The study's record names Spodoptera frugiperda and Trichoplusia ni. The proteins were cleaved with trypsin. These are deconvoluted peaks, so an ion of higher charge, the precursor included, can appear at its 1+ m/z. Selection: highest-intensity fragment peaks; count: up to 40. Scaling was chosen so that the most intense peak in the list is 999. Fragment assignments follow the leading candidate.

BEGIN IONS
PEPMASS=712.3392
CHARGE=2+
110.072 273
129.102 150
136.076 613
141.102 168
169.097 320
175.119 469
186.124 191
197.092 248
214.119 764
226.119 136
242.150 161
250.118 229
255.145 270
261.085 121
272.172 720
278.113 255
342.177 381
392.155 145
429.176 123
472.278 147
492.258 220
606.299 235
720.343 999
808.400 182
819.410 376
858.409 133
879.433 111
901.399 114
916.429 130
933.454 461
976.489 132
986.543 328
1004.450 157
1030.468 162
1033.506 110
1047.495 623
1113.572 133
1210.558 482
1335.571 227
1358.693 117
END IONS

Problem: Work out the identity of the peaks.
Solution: 175.119 -> y1 +R, 272.172 -> y2 +P, 492.258 -> y4 +GY, 606.299 -> y5 +N, 720.343 -> y6 +N, 819.410 -> y7 +V, 933.454 -> y8 +N, 1047.495 -> y9 +N, 1210.558 -> y10 +Y, 214.119 -> b2 +VN, 255.145 -> y2-NH3, 916.429 -> y8-NH3, 1030.468 -> y9-NH3, 197.092 -> b2-NH3, 186.124 -> a2, 250.118 -> internal NY-CO, 278.113 -> internal NY, 392.155 -> internal NYN, 136.076 -> immonium Y

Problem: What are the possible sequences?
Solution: VNYNNVNNGYPR
Estimated confidence: confident, 99%

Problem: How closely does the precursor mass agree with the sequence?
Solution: From the calculated m/z, 712.3393, an error of -0.1 ppm follows.

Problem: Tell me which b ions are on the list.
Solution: b2.

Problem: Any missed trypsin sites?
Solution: Missed sites: 0.

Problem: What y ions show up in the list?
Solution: y1, y2, y4, y5, y6, y7, y8, y9 and y10.